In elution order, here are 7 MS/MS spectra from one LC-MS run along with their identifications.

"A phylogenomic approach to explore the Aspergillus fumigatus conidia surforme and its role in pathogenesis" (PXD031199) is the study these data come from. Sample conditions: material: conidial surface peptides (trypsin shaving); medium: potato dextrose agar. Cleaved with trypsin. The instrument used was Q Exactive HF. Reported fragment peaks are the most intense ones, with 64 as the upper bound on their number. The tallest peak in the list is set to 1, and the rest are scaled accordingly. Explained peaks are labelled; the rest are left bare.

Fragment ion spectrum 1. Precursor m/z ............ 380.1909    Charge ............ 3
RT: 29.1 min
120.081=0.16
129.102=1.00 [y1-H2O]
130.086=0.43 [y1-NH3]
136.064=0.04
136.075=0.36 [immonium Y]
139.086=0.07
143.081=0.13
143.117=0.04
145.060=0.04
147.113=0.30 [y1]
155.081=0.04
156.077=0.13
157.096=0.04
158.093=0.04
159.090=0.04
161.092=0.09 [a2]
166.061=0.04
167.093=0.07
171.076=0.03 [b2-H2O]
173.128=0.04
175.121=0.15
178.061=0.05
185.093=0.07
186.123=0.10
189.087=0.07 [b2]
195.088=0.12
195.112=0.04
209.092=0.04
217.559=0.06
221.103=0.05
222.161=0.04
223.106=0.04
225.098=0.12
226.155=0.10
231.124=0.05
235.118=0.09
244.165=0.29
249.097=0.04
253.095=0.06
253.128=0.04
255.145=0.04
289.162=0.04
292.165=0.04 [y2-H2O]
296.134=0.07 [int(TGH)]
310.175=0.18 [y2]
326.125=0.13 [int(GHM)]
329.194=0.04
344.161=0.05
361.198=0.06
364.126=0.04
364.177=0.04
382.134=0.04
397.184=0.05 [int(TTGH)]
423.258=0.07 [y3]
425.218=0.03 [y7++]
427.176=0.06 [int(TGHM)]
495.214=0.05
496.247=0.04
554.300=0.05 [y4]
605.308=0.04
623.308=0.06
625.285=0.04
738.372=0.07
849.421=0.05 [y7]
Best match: STTTGHMIYK (confidence 99%)
Precursor error: +1.8 ppm
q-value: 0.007
Order not fixed by the main ion series: S1-T2, T4-H6

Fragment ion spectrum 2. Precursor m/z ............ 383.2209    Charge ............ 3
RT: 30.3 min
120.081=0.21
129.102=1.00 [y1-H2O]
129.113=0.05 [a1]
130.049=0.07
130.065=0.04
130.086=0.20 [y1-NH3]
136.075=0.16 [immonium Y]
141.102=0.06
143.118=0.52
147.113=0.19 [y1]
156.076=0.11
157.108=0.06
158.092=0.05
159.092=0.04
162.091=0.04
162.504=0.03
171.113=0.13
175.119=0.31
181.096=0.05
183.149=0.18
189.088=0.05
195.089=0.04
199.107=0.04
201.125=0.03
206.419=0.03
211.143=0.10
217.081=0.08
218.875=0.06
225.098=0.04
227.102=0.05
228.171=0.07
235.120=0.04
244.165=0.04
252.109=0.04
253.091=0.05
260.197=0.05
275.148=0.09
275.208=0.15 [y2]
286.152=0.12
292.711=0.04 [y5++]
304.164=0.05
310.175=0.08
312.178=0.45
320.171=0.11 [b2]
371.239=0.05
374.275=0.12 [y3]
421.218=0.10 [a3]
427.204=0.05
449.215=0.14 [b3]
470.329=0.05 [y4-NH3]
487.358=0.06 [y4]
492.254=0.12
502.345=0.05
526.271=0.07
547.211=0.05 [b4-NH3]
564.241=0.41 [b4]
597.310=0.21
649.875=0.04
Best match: RYEDPIVKK (confidence 99%)
Precursor error: +1.0 ppm
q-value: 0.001
Order not fixed by the main ion series: R1-Y2

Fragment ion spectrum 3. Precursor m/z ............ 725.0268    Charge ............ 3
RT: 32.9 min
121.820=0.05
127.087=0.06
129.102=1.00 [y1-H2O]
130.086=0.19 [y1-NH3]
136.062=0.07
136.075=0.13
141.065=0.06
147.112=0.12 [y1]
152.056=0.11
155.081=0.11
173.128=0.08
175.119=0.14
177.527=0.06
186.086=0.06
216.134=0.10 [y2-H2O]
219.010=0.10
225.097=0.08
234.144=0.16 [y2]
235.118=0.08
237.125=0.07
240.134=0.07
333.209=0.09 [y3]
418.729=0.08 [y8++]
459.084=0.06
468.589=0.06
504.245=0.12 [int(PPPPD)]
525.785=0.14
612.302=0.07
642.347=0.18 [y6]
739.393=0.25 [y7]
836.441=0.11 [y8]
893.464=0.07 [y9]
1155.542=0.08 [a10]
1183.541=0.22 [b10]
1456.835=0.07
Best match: TSKPTRDMEHPGPPPPDVSK (confidence 90%)
Precursor error: -2.2 ppm
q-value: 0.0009
Order not fixed by the main ion series: T1-H10, P15-D17

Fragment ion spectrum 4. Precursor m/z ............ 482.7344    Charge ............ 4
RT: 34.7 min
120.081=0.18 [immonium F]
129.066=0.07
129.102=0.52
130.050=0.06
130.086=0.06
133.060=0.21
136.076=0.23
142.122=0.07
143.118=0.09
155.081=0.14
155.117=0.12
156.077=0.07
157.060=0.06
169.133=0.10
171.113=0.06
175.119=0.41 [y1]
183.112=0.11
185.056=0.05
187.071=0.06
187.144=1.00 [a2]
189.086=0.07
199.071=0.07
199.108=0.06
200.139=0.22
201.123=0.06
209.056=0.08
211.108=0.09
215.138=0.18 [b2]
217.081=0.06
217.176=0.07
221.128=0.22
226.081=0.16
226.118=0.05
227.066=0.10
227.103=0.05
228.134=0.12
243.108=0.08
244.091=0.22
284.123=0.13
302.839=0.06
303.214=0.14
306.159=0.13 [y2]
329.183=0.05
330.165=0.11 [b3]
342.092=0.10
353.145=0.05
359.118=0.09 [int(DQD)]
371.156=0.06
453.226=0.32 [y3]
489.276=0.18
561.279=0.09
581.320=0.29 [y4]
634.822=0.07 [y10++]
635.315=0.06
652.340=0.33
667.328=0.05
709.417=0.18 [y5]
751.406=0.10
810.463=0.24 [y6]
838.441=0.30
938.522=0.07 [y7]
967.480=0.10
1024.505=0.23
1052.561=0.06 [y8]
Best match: TLDQDSSENQTKKFMR (confidence 99%)
Precursor error: -1.1 ppm
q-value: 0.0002
Order not fixed by the main ion series: T1-L2, Q4-S6, S7-E8

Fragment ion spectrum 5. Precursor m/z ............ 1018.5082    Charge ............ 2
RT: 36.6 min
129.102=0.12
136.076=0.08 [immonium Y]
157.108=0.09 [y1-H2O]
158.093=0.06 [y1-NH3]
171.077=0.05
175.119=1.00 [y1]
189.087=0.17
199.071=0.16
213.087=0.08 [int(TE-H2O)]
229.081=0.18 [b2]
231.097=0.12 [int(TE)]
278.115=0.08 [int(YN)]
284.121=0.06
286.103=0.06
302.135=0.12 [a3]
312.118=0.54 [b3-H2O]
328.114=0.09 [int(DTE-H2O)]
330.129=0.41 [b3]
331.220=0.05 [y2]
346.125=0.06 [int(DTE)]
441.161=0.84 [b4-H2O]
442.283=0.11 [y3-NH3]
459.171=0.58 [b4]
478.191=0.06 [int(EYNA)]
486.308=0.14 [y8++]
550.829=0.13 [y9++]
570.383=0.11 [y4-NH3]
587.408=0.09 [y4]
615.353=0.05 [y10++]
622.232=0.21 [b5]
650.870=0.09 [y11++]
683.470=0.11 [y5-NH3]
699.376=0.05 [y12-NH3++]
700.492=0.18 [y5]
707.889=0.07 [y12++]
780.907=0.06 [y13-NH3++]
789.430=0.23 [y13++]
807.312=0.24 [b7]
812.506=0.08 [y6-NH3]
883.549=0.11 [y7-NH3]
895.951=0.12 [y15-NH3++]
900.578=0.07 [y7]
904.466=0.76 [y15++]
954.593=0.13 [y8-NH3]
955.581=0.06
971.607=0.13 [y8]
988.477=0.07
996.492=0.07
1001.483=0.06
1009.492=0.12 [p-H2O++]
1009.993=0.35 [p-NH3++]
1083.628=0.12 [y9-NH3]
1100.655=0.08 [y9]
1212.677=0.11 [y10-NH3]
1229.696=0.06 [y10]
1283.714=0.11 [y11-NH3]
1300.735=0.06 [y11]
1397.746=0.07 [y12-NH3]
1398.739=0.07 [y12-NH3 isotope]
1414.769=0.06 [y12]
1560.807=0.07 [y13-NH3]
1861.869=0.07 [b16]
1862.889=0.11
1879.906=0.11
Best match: [Acetyl]-ADTEYNAEEAAEIKKRR (confidence 99%)
Precursor error: +2.4 ppm
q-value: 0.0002
Order not fixed by the main ion series: A1-D2, A11-E12

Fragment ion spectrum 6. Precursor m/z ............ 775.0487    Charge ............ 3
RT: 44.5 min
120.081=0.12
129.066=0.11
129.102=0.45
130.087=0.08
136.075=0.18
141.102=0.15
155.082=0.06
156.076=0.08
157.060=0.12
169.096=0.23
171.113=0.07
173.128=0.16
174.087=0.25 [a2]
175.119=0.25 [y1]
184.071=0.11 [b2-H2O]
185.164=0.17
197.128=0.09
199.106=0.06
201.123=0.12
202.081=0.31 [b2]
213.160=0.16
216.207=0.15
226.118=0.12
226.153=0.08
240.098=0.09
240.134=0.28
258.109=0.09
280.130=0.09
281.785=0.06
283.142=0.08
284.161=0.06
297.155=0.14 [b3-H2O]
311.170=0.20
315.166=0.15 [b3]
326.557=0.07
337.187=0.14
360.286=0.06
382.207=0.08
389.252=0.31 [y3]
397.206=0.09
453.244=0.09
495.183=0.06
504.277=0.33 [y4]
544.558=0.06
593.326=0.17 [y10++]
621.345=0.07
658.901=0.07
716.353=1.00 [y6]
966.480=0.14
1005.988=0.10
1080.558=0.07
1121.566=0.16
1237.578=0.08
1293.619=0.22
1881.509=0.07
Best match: NSLGDGVEQTHRVVDPDDLTR (confidence 90%)
Precursor error: +1.8 ppm
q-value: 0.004
Order not fixed by the main ion series: N1-S2, G4-H11, R12-D15, P16-D17, L19-T20

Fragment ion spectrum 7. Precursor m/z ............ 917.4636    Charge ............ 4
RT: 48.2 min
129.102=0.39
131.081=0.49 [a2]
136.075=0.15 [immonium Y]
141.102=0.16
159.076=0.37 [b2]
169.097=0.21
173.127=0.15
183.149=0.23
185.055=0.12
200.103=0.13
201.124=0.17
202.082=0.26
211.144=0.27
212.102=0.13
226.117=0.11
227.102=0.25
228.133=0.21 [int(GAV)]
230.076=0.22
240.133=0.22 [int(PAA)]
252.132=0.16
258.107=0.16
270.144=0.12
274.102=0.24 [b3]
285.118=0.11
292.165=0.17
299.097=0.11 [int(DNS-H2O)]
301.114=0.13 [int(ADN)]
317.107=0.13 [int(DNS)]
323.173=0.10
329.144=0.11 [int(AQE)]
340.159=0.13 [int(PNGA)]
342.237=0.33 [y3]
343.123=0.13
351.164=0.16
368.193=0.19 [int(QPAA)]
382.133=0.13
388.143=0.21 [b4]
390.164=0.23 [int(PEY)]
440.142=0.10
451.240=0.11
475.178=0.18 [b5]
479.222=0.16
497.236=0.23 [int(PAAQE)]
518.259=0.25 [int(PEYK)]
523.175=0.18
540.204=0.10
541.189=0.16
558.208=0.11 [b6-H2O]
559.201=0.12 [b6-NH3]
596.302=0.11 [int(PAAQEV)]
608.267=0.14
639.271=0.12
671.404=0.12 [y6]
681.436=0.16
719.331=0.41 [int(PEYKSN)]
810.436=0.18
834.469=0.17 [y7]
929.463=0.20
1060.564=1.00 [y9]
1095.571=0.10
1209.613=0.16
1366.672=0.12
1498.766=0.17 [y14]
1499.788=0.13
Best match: SADNSTVQPAAQEVNGEVKKDPNGAVPEYKSNPLL (confidence 90%)
Precursor error: +2.2 ppm
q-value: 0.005
Source protein: Thioredoxin reductase (CNMCM8927_006467, A0AAN6BPT9)
Order not fixed by the main ion series: S1-A2, T6-D21, P22-V26, P27-E28, K30-N32, P33-L35